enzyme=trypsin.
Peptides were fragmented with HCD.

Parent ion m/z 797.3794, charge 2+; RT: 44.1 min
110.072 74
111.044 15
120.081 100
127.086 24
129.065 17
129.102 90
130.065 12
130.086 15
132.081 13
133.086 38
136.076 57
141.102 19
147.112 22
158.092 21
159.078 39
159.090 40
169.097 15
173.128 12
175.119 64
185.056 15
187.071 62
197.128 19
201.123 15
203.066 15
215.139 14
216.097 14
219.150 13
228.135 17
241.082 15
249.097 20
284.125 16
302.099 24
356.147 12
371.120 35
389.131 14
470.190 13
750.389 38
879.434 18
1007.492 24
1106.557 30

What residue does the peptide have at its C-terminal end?
Arginine, symbol R.

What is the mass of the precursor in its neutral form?
1592.744 Da, found by subtracting 1.00728 from the m/z and multiplying the difference by 2.

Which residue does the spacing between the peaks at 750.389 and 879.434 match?
The gap is 129.045, which matches glutamate (E), residue mass 129.043.

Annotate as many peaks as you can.
120.081 -> immonium F | 129.065 -> internal GA | 158.092 -> y1-NH3 | 159.078 -> a2 | 175.119 -> y1 | 185.056 -> internal DS-H2O | 187.071 -> b2 | 203.066 -> internal DS | 228.135 -> internal VQ | 302.099 -> b3 | 371.120 -> b4-H2O | 389.131 -> b4 | 470.190 -> b5-H2O | 750.389 -> y7 | 879.434 -> y8 | 1007.492 -> y9 | 1106.557 -> y10

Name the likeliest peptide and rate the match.
DADSVVQEGAQFATR (almost certain, 99%)

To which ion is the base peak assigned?
m/z 120.081 is assigned as immonium F, that is, the immonium ion of phenylalanine.

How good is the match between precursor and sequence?
The expected m/z is 797.3788, making the error +0.7 ppm.

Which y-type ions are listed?
y1, y7, y8, y9 and y10.